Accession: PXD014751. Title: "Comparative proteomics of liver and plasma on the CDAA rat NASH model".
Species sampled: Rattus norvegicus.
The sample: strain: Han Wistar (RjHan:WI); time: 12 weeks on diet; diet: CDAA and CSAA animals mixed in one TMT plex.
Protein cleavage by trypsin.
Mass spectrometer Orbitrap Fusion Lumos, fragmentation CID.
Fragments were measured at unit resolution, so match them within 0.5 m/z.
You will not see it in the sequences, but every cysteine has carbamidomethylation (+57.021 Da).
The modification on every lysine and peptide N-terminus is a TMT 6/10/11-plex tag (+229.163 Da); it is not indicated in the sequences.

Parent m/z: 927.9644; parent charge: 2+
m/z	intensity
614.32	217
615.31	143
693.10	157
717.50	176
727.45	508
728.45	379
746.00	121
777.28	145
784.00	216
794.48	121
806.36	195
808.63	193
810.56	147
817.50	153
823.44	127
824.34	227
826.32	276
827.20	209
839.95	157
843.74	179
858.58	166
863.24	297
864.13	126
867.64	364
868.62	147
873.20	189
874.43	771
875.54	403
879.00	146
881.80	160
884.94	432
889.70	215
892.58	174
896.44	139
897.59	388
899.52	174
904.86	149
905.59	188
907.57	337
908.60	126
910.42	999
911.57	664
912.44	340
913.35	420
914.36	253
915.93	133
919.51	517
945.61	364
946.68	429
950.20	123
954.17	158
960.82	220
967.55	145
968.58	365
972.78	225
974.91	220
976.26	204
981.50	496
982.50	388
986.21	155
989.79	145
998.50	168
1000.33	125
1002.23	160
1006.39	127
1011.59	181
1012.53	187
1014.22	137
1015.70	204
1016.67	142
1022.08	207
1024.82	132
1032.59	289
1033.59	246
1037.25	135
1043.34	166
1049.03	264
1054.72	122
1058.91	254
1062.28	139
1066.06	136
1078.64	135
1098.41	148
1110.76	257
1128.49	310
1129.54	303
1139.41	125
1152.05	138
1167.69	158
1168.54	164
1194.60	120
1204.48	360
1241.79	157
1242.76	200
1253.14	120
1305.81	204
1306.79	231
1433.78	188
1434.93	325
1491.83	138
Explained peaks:
ion	m/z
y_8	823.44
y_9	910.42
y_10	981.50
y_11	1128.49
b_4	614.32
b_5	727.45
b_6	874.43
b_7	945.61
b_8	1032.59
b_10	1204.48
b_11	1305.81
b_13	1433.78
b_6 13C	875.54
y_9 13C	911.57
y_10 13C	982.50
Best match: GLTLLFASGDTGAGCW, probability 99%
Modifications: only the fixed ones
Precursor mass error: -2.3 ppm
Explained intensity: 27%
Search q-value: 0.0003
Protein match: Tripeptidyl-peptidase 1 (Tpp1, Q9EQV6)
Position in protein: 351-366
Species: Rattus norvegicus
Precursor neutral mass: 1853.914 Da
Peptide ends: one end was not made by the enzyme
Order taken from the database: G1-L4, G9-D10, G12-A13, G14-W16